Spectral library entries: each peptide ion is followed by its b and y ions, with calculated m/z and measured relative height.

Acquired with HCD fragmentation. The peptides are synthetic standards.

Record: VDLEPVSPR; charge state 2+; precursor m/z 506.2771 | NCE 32
175.119;1 y1
215.103;16 b2
272.172;4 y2
278.166;18 y5²⁺
328.187;13 b3
359.204;6 y3
399.229;1 y7²⁺
457.229;3 b4
458.272;3 y4
554.282;1 b5
555.325;100 y5
684.367;16 y6
797.452;14 y7
912.479;11 y8

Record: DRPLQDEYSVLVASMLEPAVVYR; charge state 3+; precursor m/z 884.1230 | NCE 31
175.119;15 y1
272.135;4 b2
338.182;8 y2
352.708;5 y6²⁺
437.251;13 y3
482.272;3 b4
509.235;3 b8²⁺
536.319;2 y4
552.751;14 b9²⁺
602.286;22 b10²⁺
607.356;3 y5
610.331;5 b5
658.828;33 b11²⁺
704.409;100 y6
708.362;18 b12²⁺
725.358;6 b6
743.880;5 b13²⁺
787.396;3 b14²⁺
833.452;52 y7
854.400;10 b7
946.536;65 y8
1017.464;6 b8
1022.506;4 b18²⁺
1077.576;19 y9
1104.496;15 b9
1164.608;33 y10
1203.564;42 b10
1235.645;27 y11
1316.648;31 b11
1334.714;8 y12
1415.717;6 b12
1447.798;2 y13
1486.754;3 b13
1573.786;3 b14

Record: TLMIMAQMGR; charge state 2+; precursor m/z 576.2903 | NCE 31
175.119;4 y1
215.139;74 b2
232.140;4 y2
346.180;28 b3
363.181;7 y3
403.704;1 y7²⁺
459.264;5 b4
469.224;1 y8²⁺
491.239;11 y4
562.277;40 y5
590.304;1 b5
693.317;100 y6
806.401;66 y7
920.440;1 b8
937.442;83 y8
1050.526;1 y9

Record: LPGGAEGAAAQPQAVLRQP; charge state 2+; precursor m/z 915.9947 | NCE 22
211.144;3 b2
244.129;3 y2
268.166;1 b3
325.187;1 b4
396.224;6 b5
400.230;13 y3
513.314;18 y4
525.267;12 b6
582.288;4 b7
612.383;8 y5
653.325;14 b8
683.420;4 y6
718.386;1 y14²⁺
724.362;15 b9
753.905;2 y15²⁺
794.434;12 b17²⁺
795.400;16 b10
810.926;10 y17²⁺
858.463;100 b18²⁺
859.453;39 y18²⁺
908.531;78 y8
923.458;51 b11
1020.511;1 b12
1036.590;17 y9
1107.627;15 y10
1148.569;1 b13
1178.664;12 y11
1219.607;3 b14
1249.701;3 y12
1306.723;8 y13
1318.675;7 b15
1431.759;4 b16
1435.765;4 y14
1506.802;1 y15
1587.860;2 b17
1620.845;2 y17